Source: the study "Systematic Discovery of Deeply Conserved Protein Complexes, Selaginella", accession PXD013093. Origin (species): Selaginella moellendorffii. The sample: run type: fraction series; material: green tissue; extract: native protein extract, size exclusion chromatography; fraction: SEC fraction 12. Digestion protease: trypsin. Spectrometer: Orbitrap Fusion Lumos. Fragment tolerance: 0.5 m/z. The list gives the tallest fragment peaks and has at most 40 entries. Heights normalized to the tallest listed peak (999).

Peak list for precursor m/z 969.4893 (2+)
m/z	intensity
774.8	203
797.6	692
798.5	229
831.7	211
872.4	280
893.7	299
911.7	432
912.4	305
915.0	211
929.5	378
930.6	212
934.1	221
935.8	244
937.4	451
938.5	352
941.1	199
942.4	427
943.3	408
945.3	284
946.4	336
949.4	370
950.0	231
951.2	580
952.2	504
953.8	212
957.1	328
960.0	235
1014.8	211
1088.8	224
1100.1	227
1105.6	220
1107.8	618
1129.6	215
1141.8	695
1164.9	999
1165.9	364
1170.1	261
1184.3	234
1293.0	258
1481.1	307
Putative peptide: AISSVSTQGPVNPSQYFR, 90%
Modified residues: none | Theoretical neutral mass: 1936.9643 Da | Precursor mass error: -0.1 ppm | Observed mass: 1936.964 Da | Residues the ladder does not order: A1-V5, S6-T7, P10-V11, P13-R18
Fragment matches: {"y6": 797.6, "y7": 911.7, "y9": 1107.8, "y10": 1164.9, "y11": 1293.0, "y13": 1481.1, "b9": 831.7, "b12": 1141.8, "y7-18": 893.7, "y6+i": 798.5, "y10+i": 1165.9}